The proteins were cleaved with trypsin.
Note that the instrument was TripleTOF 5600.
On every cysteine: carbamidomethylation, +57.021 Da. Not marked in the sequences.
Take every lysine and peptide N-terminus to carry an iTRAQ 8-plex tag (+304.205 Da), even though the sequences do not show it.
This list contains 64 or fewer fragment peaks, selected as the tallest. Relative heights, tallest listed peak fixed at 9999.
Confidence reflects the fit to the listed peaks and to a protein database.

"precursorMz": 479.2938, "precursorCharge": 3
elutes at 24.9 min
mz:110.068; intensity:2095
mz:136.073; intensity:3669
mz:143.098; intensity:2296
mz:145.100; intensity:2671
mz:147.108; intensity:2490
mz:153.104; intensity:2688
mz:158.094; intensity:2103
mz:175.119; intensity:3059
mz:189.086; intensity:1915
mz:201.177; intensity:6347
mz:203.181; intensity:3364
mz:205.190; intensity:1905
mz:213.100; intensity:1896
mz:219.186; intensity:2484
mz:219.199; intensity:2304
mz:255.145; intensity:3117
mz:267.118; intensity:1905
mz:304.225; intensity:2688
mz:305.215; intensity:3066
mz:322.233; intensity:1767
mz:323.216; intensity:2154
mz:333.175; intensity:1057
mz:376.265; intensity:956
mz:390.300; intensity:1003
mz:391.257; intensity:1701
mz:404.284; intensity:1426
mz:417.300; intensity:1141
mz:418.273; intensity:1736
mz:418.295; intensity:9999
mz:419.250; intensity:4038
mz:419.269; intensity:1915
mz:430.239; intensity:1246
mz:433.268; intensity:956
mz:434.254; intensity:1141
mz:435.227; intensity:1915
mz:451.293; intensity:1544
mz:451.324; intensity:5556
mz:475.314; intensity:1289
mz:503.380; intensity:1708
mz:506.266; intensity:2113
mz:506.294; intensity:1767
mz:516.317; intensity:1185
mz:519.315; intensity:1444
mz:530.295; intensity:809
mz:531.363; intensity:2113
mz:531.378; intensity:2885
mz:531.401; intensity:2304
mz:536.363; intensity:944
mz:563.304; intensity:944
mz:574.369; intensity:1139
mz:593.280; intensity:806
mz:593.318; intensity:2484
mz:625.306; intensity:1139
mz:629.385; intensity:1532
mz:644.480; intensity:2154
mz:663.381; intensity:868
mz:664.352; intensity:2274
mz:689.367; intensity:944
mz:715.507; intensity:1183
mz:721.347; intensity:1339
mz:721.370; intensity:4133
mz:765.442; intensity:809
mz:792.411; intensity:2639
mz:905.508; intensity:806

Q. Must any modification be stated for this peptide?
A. Negative.

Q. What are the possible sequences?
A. LIIAGASAYPR, probability 99%

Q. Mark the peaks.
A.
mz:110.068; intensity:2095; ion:?
mz:136.073; intensity:3669; ion:imm(Y)
mz:143.098; intensity:2296; ion:?
mz:145.100; intensity:2671; ion:?
mz:147.108; intensity:2490; ion:?
mz:153.104; intensity:2688; ion:?
mz:158.094; intensity:2103; ion:y1-NH3
mz:175.119; intensity:3059; ion:y1
mz:189.086; intensity:1915; ion:?
mz:201.177; intensity:6347; ion:?
mz:203.181; intensity:3364; ion:?
mz:205.190; intensity:1905; ion:?
mz:213.100; intensity:1896; ion:?
mz:219.186; intensity:2484; ion:?
mz:219.199; intensity:2304; ion:?
mz:255.145; intensity:3117; ion:y2-NH3
mz:267.118; intensity:1905; ion:?
mz:304.225; intensity:2688; ion:?
mz:305.215; intensity:3066; ion:tag ion
mz:322.233; intensity:1767; ion:?
mz:323.216; intensity:2154; ion:?
mz:333.175; intensity:1057; ion:?
mz:376.265; intensity:956; ion:?
mz:390.300; intensity:1003; ion:a1
mz:391.257; intensity:1701; ion:?
mz:404.284; intensity:1426; ion:?
mz:417.300; intensity:1141; ion:?
mz:418.273; intensity:1736; ion:?
mz:418.295; intensity:9999; ion:b1
mz:419.250; intensity:4038; ion:?
mz:419.269; intensity:1915; ion:?
mz:430.239; intensity:1246; ion:?
mz:433.268; intensity:956; ion:?
mz:434.254; intensity:1141; ion:?
mz:435.227; intensity:1915; ion:y3
mz:451.293; intensity:1544; ion:?
mz:451.324; intensity:5556; ion:?
mz:475.314; intensity:1289; ion:?
mz:503.380; intensity:1708; ion:a2
mz:506.266; intensity:2113; ion:y4
mz:506.294; intensity:1767; ion:?
mz:516.317; intensity:1185; ion:?
mz:519.315; intensity:1444; ion:?
mz:530.295; intensity:809; ion:?
mz:531.363; intensity:2113; ion:?
mz:531.378; intensity:2885; ion:b2
mz:531.401; intensity:2304; ion:?
mz:536.363; intensity:944; ion:?
mz:563.304; intensity:944; ion:?
mz:574.369; intensity:1139; ion:?
mz:593.280; intensity:806; ion:?
mz:593.318; intensity:2484; ion:?
mz:625.306; intensity:1139; ion:?
mz:629.385; intensity:1532; ion:?
mz:644.480; intensity:2154; ion:?
mz:663.381; intensity:868; ion:?
mz:664.352; intensity:2274; ion:y6
mz:689.367; intensity:944; ion:?
mz:715.507; intensity:1183; ion:b4
mz:721.347; intensity:1339; ion:?
mz:721.370; intensity:4133; ion:y7
mz:765.442; intensity:809; ion:?
mz:792.411; intensity:2639; ion:y8
mz:905.508; intensity:806; ion:?

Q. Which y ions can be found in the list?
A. y1, y3, y4, y6, y7 and y8.

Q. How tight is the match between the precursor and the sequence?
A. With a calculated m/z of 479.2907, the error comes to +6.5 ppm.

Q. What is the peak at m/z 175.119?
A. m/z 175.119 is labelled y1, which refers to the last residue (R), charge 1+.

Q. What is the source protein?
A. Serine hydroxymethyltransferase (Ahy_B04g072808, A0A444ZP19), residues 254 to 264; the same sequence is also encoded elsewhere (other genes: 2).